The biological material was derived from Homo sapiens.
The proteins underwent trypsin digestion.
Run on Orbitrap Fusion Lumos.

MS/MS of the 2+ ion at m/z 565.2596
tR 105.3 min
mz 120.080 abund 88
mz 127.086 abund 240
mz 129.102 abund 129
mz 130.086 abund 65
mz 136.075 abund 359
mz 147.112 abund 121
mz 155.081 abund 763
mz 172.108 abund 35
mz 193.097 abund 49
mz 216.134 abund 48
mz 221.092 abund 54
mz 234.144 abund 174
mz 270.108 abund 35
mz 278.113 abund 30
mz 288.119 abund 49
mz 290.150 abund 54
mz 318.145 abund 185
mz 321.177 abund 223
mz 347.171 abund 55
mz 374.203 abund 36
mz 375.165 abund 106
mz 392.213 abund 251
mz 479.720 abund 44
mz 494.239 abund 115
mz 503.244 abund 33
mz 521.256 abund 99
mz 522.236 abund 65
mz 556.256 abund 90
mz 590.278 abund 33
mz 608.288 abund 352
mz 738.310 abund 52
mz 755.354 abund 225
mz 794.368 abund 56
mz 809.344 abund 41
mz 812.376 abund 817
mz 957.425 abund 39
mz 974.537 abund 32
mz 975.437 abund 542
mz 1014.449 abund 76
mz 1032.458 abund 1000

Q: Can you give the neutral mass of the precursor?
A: First m/z − 1.00728, then × 2: 1128.505 Da.

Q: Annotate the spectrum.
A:
147.112  y1+ +K
234.144  y2+ +S
321.177  y3+ +S
392.213  y4+ +A
521.256  y5+ +E
608.288  y6+ +S
755.354  y7+ +F
812.376  y8+ +G
975.437  y9+ +Y
1032.458  y10+ +G
155.081  b2+ +PG
318.145  b3+ +Y
375.165  b4+ +G
522.236  b5+ +F
738.310  b7+ +SE
809.344  b8+ +A
129.102  y1-H2O+
130.086  y1-NH3+
216.134  y2-H2O+
374.203  y4-H2O+
503.244  y5-H2O+
590.278  y6-H2O+
794.368  y8-H2O+
957.425  y9-H2O+
1014.449  y10-H2O+
127.086  a2+
290.150  a3+
347.171  a4+
494.239  a5+
556.256  parent-H2O++
193.097  internal-GY-CO
221.092  internal-GY
270.108  internal-SEA-H2O
278.113  internal-GYG
288.119  internal-SEA
120.080  imm F
136.075  imm Y

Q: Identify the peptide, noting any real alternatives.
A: PGYGFSEASSK [0.99]

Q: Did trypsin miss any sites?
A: None were missed.

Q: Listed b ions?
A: b2, b3, b4, b5, b7 and b8.

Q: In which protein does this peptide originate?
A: Epoxide hydrolase 1 (EPHX1, P07099), residues 186 to 196.

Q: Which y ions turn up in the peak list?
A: y1, y2, y3, y4, y5, y6, y7, y8, y9 and y10.